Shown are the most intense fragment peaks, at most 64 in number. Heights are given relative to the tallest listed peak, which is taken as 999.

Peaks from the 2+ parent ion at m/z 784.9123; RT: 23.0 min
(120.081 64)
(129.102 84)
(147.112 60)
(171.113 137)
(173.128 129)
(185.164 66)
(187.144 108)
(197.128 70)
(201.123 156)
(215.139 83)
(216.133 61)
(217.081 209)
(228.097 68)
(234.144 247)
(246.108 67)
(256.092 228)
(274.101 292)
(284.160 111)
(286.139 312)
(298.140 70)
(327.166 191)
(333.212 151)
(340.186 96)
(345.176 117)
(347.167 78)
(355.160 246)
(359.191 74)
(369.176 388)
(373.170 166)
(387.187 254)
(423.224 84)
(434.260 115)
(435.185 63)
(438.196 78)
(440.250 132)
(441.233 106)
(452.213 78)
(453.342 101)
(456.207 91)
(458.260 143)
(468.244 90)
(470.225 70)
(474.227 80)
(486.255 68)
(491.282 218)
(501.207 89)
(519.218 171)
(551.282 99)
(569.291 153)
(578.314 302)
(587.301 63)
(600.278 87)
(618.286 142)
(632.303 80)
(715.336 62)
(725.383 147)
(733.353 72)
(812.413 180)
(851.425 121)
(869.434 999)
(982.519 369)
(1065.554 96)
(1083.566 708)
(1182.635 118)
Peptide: IGDTVTIGSFSGTVSK 0.99
Modifications: none; Elemental formula: C68H113N17O25; Mass error: +0.4 ppm; Backbone bonds with an ion: 14 of 15; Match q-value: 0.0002; Neutral mass: 1567.810 Da
Peaks accounted for:
(120.081 64) F immonium
(129.102 84) y1-H2O
(147.112 60) y1
(171.113 137) b2
(173.128 129) int. TV-CO
(185.164 66) ?
(187.144 108) int. TI-CO
(197.128 70) int. TI-H2O
(201.123 156) int. TV
(215.139 83) int. TI
(216.133 61) y2-H2O
(217.081 209) int. DT
(228.097 68) int. SGT-H2O
(234.144 247) y2
(246.108 67) int. SGT
(256.092 228) int. GDT-H2O
(274.101 292) int. GDT
(284.160 111) ?
(286.139 312) b3
(298.140 70) ?
(327.166 191) ?
(333.212 151) y3
(340.186 96) ?
(345.176 117) int. SGTV
(347.167 78) ?
(355.160 246) ?
(359.191 74) a4
(369.176 388) b4-H2O
(373.170 166) int. GDTV
(387.187 254) b4
(423.224 84) ?
(434.260 115) y4
(435.185 63) ?
(438.196 78) ?
(440.250 132) ?
(441.233 106) ?
(452.213 78) ?
(453.342 101) ?
(456.207 91) ?
(458.260 143) a5
(468.244 90) b5-H2O
(470.225 70) ?
(474.227 80) ?
(486.255 68) b5
(491.282 218) y5
(501.207 89) ?
(519.218 171) ?
(551.282 99) ?
(569.291 153) b6-H2O
(578.314 302) y6
(587.301 63) b6
(600.278 87) ?
(618.286 142) ?
(632.303 80) ?
(715.336 62) ?
(725.383 147) y7
(733.353 72) ?
(812.413 180) y8
(851.425 121) y9-H2O
(869.434 999) y9
(982.519 369) y10
(1065.554 96) y11-H2O
(1083.566 708) y11
(1182.635 118) y12

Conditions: The sample was digested using trypsin. These are HCD spectra.